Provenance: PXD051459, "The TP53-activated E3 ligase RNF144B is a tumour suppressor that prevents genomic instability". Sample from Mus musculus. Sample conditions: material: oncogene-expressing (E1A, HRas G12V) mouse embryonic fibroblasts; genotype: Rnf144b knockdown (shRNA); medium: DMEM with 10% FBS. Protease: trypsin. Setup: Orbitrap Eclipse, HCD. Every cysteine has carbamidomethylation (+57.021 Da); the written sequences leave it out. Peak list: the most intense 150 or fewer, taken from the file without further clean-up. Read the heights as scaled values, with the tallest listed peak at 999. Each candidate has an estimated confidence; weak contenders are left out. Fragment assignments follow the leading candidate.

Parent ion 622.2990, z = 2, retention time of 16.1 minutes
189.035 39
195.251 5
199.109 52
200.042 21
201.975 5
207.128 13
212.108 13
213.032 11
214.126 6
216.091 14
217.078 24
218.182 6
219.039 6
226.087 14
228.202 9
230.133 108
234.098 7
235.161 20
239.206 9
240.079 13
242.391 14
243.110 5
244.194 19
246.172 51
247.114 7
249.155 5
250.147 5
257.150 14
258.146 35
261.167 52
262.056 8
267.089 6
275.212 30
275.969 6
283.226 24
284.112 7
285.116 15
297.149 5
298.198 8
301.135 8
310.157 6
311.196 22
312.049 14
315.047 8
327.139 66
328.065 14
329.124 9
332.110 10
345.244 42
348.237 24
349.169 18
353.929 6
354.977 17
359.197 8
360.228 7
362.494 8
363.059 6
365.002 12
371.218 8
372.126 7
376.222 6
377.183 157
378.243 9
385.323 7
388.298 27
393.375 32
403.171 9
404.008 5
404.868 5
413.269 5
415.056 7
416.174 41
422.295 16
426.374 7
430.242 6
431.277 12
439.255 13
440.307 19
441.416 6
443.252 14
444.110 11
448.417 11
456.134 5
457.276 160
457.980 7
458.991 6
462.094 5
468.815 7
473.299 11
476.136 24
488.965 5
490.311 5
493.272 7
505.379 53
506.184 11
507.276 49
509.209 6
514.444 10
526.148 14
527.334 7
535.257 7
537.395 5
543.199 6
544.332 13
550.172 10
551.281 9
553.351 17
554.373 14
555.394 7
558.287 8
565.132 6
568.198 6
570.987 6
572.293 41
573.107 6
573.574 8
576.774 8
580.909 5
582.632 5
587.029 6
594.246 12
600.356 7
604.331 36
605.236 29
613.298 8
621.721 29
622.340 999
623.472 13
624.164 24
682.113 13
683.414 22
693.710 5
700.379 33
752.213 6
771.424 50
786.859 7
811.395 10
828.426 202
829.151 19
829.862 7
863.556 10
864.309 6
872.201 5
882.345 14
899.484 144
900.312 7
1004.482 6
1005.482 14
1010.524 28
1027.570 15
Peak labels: 261.167: y2 +NK, 360.228: y3 +V, 457.276: y4 +P, 572.293: y5 +D, 700.379: y6 +Q, 771.424: y7 +A, 828.426: y8 +G, 899.484: y9 +A, 217.078: b2 +DT, 416.174: b4 +QA, 377.183: y7-18(2+), 811.395: y8-17, 1010.524: y10-17, 327.139: b3-18, 613.298: precursor-18(2+)
Rank 1: DTQAGAQDPVNK
Probability correct: 99%
Other possibilities: none
Modifications: none
Molecular formula: C50H82N16O21
Calculated monoisotopic mass: 1242.5840 Da
Precursor mass error: -0.5 ppm
Intensity explained: 27%
Backbone bonds with an ion: 9 of 11
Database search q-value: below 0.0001
Taxon: Mus musculus
Stretches of unproven order: D1-T2, N11-K12